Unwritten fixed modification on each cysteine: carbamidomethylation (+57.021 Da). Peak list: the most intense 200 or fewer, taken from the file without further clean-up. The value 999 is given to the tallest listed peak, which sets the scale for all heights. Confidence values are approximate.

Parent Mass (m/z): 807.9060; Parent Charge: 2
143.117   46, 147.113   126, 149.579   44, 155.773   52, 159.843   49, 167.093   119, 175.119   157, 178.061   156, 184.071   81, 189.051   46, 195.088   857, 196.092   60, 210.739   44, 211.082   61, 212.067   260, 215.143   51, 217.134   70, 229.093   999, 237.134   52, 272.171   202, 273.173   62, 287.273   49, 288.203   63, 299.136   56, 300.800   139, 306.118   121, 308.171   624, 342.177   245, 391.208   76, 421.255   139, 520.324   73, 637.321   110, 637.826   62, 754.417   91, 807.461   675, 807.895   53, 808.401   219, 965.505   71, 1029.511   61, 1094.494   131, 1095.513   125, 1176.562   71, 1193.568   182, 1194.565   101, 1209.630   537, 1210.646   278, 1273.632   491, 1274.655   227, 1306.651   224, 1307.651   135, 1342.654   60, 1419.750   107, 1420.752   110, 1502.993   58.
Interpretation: NNIPFQM(+15.99)HTVELR
Conf.: 0.99
Elemental formula: C70H111N21O21S | Calculated monoisotopic mass: 1613.7984 Da | Error: -0.6 ppm | Matched intensity: 34% | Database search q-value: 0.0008 | Source protein: Glutathione S-transferase theta-1 (Gstt1, Q01579) | Protein's organism: Rattus norvegicus | Neutral mass: 1613.797 Da
Assignments:
175.12 y1
211.08 b2-18
212.07 b2-17
229.09 b2
288.20 y2
342.18 b3
637.32 y10^2
637.83 y10^2 M+1
754.42 y6
1029.51 y8
1209.63 y10-64
1273.63 y10

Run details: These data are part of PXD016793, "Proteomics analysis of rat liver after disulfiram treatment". The sample was prepared from Rattus norvegicus. Sample details: strain: Sprague-Dawley; material: liver; treatment: none (standard diet alone); dose: 0 mg/kg body weight; medium: standard diet; time: 12 weeks. The digest was prepared with trypsin. Fragmentation: HCD; instrument: Q Exactive.